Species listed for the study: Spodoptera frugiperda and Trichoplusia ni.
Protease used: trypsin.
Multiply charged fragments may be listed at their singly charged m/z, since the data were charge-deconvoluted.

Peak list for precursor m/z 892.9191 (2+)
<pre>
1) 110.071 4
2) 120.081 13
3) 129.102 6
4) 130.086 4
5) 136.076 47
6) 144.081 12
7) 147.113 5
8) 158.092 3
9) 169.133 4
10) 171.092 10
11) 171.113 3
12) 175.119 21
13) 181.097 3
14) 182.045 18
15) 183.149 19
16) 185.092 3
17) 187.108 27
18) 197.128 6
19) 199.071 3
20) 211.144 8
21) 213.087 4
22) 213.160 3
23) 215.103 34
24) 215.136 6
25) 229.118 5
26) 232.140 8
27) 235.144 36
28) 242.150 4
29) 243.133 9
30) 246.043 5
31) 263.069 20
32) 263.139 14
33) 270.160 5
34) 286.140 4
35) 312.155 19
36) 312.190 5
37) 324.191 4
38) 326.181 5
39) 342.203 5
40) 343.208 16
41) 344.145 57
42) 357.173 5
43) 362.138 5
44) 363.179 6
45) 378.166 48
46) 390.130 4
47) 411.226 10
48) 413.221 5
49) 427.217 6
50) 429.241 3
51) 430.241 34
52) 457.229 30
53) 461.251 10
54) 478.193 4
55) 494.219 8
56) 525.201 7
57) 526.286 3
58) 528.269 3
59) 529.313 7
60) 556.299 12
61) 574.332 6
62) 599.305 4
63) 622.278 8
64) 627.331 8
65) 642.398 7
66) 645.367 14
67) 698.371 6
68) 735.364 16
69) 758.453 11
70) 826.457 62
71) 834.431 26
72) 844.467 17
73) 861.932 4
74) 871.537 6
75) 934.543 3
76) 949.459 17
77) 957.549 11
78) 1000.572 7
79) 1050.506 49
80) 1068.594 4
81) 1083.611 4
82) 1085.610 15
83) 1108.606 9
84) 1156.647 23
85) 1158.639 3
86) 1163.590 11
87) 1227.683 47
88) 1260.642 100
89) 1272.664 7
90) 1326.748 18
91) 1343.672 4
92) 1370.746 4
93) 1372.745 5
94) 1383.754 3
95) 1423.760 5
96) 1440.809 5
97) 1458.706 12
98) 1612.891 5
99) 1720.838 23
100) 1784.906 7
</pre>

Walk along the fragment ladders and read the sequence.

Precursor: m/z 892.9191; charge: 2+; neutral mass: 1783.824 Da.

From a start of water plus a proton (19.018), the y ions read from the C-terminal end:
y1 175.119: +156.101 = R
y2 232.140: +57.021 = G
y3 363.179: +131.039 = M
y4 494.219: +131.040 = M
y5 622.278: +128.059 = Q
y6 735.364: +113.086 = L/I
y7 834.431: +99.067 = V
y8 949.459: +115.028 = D
y9 1050.506: +101.047 = T
y10 1163.590: +113.084 = L/I
y11 1260.642: +97.052 = P
Taking the last y ion from MH+ leaves 524.19 = a stretch of undetermined residues

b fragments, read from the N-terminus, starting with one proton (1.007):
b2 263.139: +262.132 = possibly V + Y (order not shown)
b3 378.166: +115.027 = D
b4 525.201: +147.035 = M(+15.99)

Combined: (262.132 Da)DM[Oxidation]PLTDVLQMMGR. These steps give only the mass of each gap. I and L are not distinguished.

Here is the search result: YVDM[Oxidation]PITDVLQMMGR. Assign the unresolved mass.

- YV: calculated 262.132, observed 262.132
Total: 1783.831 Da calculated, 1783.824 Da from the precursor.

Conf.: 0.99
Peak identities: 175.119: y1 +R, 232.140: y2 +G, 363.179: y3 +M, 494.219: y4 +M, 622.278: y5 +Q, 735.364: y6 +L, 834.431: y7 +V, 949.459: y8 +D, 1050.506: y9 +T, 1163.590: y10 +I, 1260.642: y11 +P, 263.139: b2 +YV, 378.166: b3 +D, 525.201: b4 +M[Oxidation], 158.092: y1-NH3, 1343.672: y12-CH4SO, 1458.706: y13-CH4SO, 235.144: a2, 312.190: internal PIT, 362.138: internal VDM[Oxidation], 427.217: internal PITD, 526.286: internal PITDV, 136.076: immonium Y